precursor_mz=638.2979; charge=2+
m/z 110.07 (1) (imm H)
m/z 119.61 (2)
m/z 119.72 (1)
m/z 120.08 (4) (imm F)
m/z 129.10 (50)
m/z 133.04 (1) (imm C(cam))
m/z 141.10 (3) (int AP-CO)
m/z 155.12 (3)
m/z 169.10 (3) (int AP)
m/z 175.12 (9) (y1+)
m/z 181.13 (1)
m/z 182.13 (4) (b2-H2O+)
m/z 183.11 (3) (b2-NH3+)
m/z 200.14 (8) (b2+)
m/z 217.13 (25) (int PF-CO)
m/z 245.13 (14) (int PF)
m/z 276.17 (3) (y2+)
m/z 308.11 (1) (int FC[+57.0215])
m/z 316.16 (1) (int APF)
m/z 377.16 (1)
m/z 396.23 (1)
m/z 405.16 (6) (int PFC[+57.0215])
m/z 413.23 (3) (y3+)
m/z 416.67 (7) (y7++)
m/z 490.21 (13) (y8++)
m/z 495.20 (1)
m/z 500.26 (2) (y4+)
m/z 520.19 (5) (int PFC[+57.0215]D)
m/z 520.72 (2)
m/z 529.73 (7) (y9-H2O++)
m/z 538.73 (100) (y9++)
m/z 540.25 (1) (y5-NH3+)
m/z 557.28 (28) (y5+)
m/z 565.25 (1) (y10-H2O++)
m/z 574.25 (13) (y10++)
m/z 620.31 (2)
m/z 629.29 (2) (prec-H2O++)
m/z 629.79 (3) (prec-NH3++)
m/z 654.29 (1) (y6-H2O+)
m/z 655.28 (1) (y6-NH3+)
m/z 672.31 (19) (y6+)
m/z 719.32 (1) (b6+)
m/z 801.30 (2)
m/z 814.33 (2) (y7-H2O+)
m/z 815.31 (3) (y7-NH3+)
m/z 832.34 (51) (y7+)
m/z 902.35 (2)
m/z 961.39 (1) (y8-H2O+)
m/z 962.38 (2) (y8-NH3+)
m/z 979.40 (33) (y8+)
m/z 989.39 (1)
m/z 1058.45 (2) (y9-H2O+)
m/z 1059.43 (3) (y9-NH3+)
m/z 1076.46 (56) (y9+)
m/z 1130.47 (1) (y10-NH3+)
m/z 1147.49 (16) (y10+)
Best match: KAPFC[+57.0215]DGSHTR (confidence 99%)
PTMs: carbamidomethylation on C5 | Chemical formula: C53H82N18O17S | Cleavages seen: 10 of 10 | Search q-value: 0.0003 | Observed mass: 1274.581 Da

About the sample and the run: Protease for the digest: trypsin. Acquisition: HCD on Orbitrap Exploris 480.